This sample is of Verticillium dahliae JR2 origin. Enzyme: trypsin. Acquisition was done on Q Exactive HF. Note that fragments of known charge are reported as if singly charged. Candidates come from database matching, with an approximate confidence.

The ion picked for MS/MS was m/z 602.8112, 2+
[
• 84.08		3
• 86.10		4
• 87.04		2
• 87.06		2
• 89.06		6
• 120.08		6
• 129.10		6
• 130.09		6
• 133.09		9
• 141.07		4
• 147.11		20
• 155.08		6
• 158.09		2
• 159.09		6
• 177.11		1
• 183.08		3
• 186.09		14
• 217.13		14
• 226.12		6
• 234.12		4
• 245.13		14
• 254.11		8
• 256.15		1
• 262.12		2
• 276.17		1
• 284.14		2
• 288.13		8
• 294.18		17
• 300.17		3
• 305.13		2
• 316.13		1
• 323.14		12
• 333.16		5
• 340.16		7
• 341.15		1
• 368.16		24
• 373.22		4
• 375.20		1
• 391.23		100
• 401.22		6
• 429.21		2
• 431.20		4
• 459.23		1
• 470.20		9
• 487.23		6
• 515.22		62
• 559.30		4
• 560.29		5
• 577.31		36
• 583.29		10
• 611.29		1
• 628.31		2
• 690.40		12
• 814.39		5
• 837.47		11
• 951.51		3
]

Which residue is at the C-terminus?
Lysine, K.

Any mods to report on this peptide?
Yes. Modification(s): cyclisation to pyroglutamate on the N-terminus.

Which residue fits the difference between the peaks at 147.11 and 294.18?
The residue mass of phenylalanine (F) is 147.07, which matches the gap of 147.07.

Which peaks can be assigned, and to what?
| m/z | ion |
|---|---|
| 147.11 | y1 +K |
| 294.18 | y2 +F |
| 391.23 | y3 +P |
| 577.31 | y4 +W |
| 690.40 | y5 +L |
| 837.47 | y6 +F |
| 951.51 | y7 +N |
| 183.08 | b2 +[-17.0265]-QA |
| 254.11 | b3 +A |
| 368.16 | b4 +N |
| 515.22 | b5 +F |
| 628.31 | b6 +L |
| 814.39 | b7 +W |
| 129.10 | y1-H2O |
| 130.09 | y1-NH3 |
| 276.17 | y2-H2O |
| 373.22 | y3-H2O |
| 559.30 | y4-H2O |
| 560.29 | y4-NH3 |
| 611.29 | b6-NH3 |
| 155.08 | a2 |
| 226.12 | a3 |
| 340.16 | a4 |
| 487.23 | a5 |
| 158.09 | internal-AN-CO |
| 186.09 | internal-AN |
| 217.13 | internal-PF-CO |
| 234.12 | internal-NF-CO |
| 245.13 | internal-PF |
| 256.15 | internal-WP-CO |
| 262.12 | internal-NF |
| 284.14 | internal-WP |
| 300.17 | internal-LW |
| 333.16 | internal-ANF |
| 375.20 | internal-NFL |
| 431.20 | internal-WPF |
| 84.08 | immonium K-NH3 |
| 86.10 | immonium L/I |
| 87.06 | immonium N |
| 120.08 | immonium F |
| 159.09 | immonium W |

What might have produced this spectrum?
[-17.0265]-QAANFLWPFK, probability 99%

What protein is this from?
60S ribosomal protein L7 (VDGE_10311, A0A444RPT3), residues 217 to 226; the same sequence is also encoded elsewhere (other genes: 1).

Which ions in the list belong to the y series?
y1, y2, y3, y4, y5, y6 and y7.